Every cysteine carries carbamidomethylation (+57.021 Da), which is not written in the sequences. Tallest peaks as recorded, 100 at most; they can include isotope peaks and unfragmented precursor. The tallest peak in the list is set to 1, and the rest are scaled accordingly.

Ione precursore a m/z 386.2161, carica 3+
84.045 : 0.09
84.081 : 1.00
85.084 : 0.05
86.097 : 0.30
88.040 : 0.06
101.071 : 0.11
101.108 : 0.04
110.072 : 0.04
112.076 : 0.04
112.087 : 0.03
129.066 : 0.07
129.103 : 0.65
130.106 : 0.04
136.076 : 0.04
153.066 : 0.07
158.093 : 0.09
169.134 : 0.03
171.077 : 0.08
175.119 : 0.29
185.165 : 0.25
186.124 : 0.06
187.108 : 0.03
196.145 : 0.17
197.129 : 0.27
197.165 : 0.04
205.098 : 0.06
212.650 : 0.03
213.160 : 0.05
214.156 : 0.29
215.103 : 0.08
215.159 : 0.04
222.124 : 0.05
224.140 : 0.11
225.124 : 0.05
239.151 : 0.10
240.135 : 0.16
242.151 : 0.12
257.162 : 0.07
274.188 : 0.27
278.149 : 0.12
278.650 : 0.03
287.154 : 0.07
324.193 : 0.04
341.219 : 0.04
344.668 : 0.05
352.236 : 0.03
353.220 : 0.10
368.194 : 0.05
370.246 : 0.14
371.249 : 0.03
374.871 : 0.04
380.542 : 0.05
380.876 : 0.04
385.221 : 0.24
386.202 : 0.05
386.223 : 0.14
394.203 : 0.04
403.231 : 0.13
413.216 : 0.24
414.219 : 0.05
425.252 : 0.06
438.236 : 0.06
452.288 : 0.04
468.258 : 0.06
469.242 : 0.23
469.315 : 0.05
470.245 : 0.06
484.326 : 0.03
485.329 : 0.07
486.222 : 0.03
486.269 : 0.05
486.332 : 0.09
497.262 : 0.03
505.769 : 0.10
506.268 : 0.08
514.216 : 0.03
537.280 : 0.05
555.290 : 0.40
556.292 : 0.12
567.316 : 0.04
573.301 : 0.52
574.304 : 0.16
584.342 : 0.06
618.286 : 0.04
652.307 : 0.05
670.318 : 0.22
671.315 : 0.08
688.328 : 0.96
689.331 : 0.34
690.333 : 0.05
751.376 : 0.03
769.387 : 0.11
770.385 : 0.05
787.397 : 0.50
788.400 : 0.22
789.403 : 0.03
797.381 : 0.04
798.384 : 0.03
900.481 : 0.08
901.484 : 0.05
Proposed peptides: unknown
Precursor neutral mass: 1155.626 Da

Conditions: Sample origin: Borreliella burgdorferi. The sample: run type: fraction series; strain: B31-5A4; extract: total proteome, high pH reversed-phase fractionation; fraction: fraction 12.